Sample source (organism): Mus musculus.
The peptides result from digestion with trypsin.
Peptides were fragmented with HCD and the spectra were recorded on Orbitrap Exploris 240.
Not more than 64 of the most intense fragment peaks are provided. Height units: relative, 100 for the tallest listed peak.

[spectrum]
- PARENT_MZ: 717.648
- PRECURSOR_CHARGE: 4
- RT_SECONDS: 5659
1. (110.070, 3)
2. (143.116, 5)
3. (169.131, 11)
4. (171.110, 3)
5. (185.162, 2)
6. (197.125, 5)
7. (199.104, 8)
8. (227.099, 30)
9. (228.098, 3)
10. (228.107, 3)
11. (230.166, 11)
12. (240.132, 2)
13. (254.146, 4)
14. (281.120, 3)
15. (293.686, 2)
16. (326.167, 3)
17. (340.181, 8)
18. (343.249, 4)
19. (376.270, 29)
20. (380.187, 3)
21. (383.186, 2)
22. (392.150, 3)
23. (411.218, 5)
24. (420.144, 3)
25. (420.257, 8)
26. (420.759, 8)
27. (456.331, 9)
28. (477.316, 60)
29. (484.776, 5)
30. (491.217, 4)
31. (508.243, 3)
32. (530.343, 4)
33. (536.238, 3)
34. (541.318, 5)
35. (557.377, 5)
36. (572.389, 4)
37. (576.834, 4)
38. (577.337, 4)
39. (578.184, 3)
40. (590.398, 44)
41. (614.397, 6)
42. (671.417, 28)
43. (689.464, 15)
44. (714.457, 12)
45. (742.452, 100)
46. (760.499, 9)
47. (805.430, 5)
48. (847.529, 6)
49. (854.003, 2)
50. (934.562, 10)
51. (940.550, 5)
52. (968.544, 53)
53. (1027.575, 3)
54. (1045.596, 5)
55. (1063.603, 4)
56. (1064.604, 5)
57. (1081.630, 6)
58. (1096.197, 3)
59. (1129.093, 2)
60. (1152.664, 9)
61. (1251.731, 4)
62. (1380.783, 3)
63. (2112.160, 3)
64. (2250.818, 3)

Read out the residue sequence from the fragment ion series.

In neutral form, the 4+ precursor at m/z 717.648 has a mass of 2866.563 Da.

y ions read from the C-terminal end; the starting point is water plus a proton (19.018):
y1 376.270: +357.252 = K(+229.16)
y2 477.316: +101.046 = T
y3 590.398: +113.082 = L/I
y4 689.464: +99.066 = V
y5 760.499: +71.035 = A
y6 847.529: +87.030 = S
y7 934.562: +87.033 = S
y8 1063.603: +129.041 = E
Gap between the last y ion and the whole peptide (MH+): 1803.97 = residues not identified by this step

b ions: N-terminus first, starting mass one proton (1.007):
b1 343.249: +342.242 = L/I with the terminal +229.16
b2 456.331: +113.082 = L/I
b3 557.377: +101.046 = T
b4 614.397: +57.020 = G
b5 671.417: +57.020 = G
b6 742.452: +71.035 = A
b8 968.544: +226.092 = a gap consistent with E + P
b9 1081.630: +113.086 = L/I
b10 1152.664: +71.034 = A
b11 1251.731: +99.067 = V
b12 1380.783: +129.052 = E

From b 1380.783, y 1063.603 and the neutral mass: 424.19 = residues not identified by this step

From these steps alone: [TMT6plex]-LLTGGA[gap 226.092]LAVE[gap 424.19]ESSAVLTK[TMT6plex]. L is written for L/I.

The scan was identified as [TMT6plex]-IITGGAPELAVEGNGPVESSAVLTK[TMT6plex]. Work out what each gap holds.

Gap 226.092 -> PE (226.095)
Gap 424.19 -> GNGPV (424.207)
The peptide's calculated mass is 2866.606 Da.

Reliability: near certain, 99%
Peak annotations: 143.12 int. AV-CO, 169.13 int. PV-CO, 171.11 int. AV, 197.13 int. PV, 199.10 int. PE-CO, 227.10 int. PE, 230.17 tag ion, 254.15 int. GPV, 326.17 int. PVE, 340.18 int. PEL, 343.25 b1, 376.27 y1, 383.19 int. GPVE, 411.22 int. APEL, 456.33 b2, 477.32 y2, 557.38 b3, 572.39 y3-H2O, 590.40 y3, 614.40 b4, 671.42 b5, 689.46 y4, 714.46 a6, 742.45 b6, 760.50 y5, 847.53 y6, 934.56 y7, 940.55 a8, 968.54 b8, 1045.60 y8-H2O, 1063.60 y8, 1064.60 y8 isotope, 1081.63 b9, 1152.66 b10, 1251.73 b11, 1380.78 b12